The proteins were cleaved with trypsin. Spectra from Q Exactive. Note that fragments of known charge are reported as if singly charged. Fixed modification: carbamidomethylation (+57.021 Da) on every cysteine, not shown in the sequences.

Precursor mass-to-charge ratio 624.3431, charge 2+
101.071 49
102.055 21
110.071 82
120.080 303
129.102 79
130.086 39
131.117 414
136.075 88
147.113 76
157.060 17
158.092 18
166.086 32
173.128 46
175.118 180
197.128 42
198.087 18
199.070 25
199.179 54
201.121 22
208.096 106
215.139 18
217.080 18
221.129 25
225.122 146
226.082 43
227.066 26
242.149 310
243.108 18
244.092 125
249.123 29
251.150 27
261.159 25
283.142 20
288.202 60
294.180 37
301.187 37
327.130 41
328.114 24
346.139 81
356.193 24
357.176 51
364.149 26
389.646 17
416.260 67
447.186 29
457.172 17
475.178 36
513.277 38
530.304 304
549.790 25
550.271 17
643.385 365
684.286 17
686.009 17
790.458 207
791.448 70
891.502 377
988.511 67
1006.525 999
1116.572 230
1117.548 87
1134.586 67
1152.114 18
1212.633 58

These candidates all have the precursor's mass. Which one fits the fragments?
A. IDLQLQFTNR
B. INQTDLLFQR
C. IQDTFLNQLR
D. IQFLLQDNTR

C
b and y ion matches: 2 for A, 4 for B, 11 for C and 4 for D.

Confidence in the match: 99%
Fragment annotation:
* 101.071 = imm. Q
* 120.080 = imm. F
* 158.092 = y1-NH3
* 175.118 = y1
* 199.070 = int DT-H2O
* 217.080 = int DT
* 221.129 = int TF-CO
* 225.122 = b2-NH3
* 242.149 = b2
* 243.108 = int NQ
* 244.092 = int QD
* 249.123 = int TF
* 261.159 = int FL
* 288.202 = y2
* 346.139 = int DTF-H2O
* 356.193 = int LNQ
* 357.176 = b3
* 364.149 = int DTF
* 416.260 = y3
* 513.277 = y4-NH3
* 530.304 = y4
* 643.385 = y5
* 790.458 = y6
* 891.502 = y7
* 988.511 = y8-H2O
* 1006.525 = y8
* 1116.572 = y9-H2O
* 1134.586 = y9